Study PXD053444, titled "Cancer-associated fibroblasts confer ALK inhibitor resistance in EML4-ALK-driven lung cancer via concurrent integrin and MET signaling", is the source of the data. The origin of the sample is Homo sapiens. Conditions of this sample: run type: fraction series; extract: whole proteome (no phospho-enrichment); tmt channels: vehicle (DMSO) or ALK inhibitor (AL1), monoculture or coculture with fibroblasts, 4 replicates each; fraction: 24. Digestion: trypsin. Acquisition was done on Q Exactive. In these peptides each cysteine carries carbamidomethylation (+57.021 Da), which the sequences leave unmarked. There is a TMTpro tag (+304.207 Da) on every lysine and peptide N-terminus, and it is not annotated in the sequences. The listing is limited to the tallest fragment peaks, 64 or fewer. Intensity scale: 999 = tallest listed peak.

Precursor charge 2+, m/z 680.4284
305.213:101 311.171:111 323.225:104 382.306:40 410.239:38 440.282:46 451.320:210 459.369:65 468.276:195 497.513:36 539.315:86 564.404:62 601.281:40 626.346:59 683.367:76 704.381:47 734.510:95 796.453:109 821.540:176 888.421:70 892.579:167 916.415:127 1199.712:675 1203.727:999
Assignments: [(451.32, "y1"), (468.28, "b1"), (821.54, "y5"), (892.58, "y6"), (796.45, "b5"), (305.21, "whole tag"), (734.51, "y4"), (539.32, "b2"), (683.37, "b4"), (564.40, "y2"), (626.35, "b3"), (440.28, "a1")]
Best candidate: YASGLLK (99%)
Modifications: only the fixed ones; Molecular formula: C51[13C]14H108N10[15N]4O16; Intensity explained: 37%; Backbone bonds with an ion: 6 of 6; Neutral mass: 1358.842 Da; Residues whose order the peaks leave open: none